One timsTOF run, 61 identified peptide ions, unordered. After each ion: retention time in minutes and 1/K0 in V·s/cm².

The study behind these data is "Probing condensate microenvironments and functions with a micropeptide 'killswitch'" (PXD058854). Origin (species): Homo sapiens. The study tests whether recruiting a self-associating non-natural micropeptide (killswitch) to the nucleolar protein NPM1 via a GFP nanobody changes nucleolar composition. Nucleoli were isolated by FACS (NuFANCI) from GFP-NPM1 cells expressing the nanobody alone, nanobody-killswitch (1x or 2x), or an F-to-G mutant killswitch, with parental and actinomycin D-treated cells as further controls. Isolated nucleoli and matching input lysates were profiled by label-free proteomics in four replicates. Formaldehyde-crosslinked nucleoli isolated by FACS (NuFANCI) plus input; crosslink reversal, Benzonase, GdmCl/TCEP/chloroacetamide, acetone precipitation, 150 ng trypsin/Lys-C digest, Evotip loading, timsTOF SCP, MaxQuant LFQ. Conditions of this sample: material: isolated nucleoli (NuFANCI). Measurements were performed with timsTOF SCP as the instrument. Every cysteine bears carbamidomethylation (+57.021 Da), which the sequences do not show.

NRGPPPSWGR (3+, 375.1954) RT 14.8 min; 1/K0 = 0.705
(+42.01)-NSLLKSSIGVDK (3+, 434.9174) RT 24.1 min; 1/K0 = 0.747
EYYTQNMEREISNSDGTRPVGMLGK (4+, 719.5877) RT 35.2 min; 1/K0 = 0.939
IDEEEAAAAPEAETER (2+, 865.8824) RT 22.2 min; 1/K0 = 1.063
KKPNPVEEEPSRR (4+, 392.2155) RT 10.9 min; 1/K0 = 0.714
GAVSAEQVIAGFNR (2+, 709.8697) RT 39.5 min; 1/K0 = 0.971
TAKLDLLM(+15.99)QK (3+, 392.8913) RT 26.0 min; 1/K0 = 0.699
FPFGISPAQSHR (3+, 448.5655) RT 33.8 min; 1/K0 = 0.766
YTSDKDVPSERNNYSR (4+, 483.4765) RT 12.5 min; 1/K0 = 0.773
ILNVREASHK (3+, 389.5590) RT 13.0 min; 1/K0 = 0.684
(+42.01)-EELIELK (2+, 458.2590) RT 30.4 min; 1/K0 = 0.812
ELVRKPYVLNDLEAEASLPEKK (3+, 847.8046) RT 37.7 min; 1/K0 = 1.058
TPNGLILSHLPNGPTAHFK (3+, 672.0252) RT 38.0 min; 1/K0 = 0.894
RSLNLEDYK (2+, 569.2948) RT 21.4 min; 1/K0 = 0.883
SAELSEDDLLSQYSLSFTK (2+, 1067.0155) RT 50.3 min; 1/K0 = 1.234
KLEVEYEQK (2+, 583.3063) RT 16.5 min; 1/K0 = 0.921
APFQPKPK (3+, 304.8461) RT 12.5 min; 1/K0 = 0.656
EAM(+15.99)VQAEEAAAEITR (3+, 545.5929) RT 36.8 min; 1/K0 = 0.827
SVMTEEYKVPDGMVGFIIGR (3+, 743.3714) RT 51.3 min; 1/K0 = 1.000
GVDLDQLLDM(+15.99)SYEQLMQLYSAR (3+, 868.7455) RT 63.8 min; 1/K0 = 1.080
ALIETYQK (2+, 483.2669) RT 21.0 min; 1/K0 = 0.816
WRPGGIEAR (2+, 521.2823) RT 18.6 min; 1/K0 = 0.848
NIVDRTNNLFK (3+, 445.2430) RT 29.9 min; 1/K0 = 0.724
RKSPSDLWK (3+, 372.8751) RT 16.6 min; 1/K0 = 0.717
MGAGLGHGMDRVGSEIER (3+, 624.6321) RT 26.0 min; 1/K0 = 0.881
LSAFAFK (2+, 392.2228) RT 33.0 min; 1/K0 = 0.706
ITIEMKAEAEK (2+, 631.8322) RT 22.0 min; 1/K0 = 0.964
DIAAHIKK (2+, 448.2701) RT 12.3 min; 1/K0 = 0.810
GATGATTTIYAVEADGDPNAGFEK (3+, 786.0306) RT 36.7 min; 1/K0 = 1.006
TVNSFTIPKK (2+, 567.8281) RT 21.6 min; 1/K0 = 0.878
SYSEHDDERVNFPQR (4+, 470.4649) RT 18.6 min; 1/K0 = 0.786
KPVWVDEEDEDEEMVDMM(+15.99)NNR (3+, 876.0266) RT 35.0 min; 1/K0 = 0.939
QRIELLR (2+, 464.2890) RT 23.1 min; 1/K0 = 0.827
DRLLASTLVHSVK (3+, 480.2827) RT 31.0 min; 1/K0 = 0.810
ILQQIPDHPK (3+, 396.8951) RT 19.8 min; 1/K0 = 0.685
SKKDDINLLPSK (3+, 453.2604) RT 21.8 min; 1/K0 = 0.790
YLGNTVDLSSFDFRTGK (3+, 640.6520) RT 42.7 min; 1/K0 = 0.894
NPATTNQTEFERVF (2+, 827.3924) RT 37.5 min; 1/K0 = 1.058
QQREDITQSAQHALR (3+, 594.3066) RT 18.4 min; 1/K0 = 0.888
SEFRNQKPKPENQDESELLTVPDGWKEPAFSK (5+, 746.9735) RT 37.8 min; 1/K0 = 1.007
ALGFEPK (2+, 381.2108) RT 23.0 min; 1/K0 = 0.738
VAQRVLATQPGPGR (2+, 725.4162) RT 16.4 min; 1/K0 = 1.038
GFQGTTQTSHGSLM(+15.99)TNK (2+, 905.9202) RT 14.5 min; 1/K0 = 1.218
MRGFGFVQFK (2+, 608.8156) RT 39.0 min; 1/K0 = 0.918
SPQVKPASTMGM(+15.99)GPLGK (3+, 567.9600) RT 22.1 min; 1/K0 = 0.794
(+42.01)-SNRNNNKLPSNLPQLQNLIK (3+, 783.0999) RT 44.2 min; 1/K0 = 0.934
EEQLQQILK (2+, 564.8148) RT 32.1 min; 1/K0 = 0.891
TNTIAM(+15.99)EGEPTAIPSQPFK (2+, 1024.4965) RT 35.4 min; 1/K0 = 1.182
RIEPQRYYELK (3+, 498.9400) RT 21.6 min; 1/K0 = 0.827
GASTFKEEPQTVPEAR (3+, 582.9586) RT 19.6 min; 1/K0 = 0.869
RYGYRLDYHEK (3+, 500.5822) RT 15.7 min; 1/K0 = 0.822
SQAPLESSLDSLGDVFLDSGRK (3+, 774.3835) RT 54.4 min; 1/K0 = 1.018
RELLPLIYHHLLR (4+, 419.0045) RT 39.9 min; 1/K0 = 0.744
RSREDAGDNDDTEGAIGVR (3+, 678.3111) RT 14.8 min; 1/K0 = 0.869
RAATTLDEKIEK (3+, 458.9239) RT 14.2 min; 1/K0 = 0.790
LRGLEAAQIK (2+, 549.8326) RT 21.9 min; 1/K0 = 0.867
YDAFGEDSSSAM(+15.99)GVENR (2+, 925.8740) RT 23.2 min; 1/K0 = 1.092
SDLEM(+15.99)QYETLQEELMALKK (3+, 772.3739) RT 52.0 min; 1/K0 = 0.966
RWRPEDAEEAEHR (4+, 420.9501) RT 14.1 min; 1/K0 = 0.734
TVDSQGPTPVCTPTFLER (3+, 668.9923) RT 38.7 min; 1/K0 = 0.844
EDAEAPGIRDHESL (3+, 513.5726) RT 21.6 min; 1/K0 = 0.829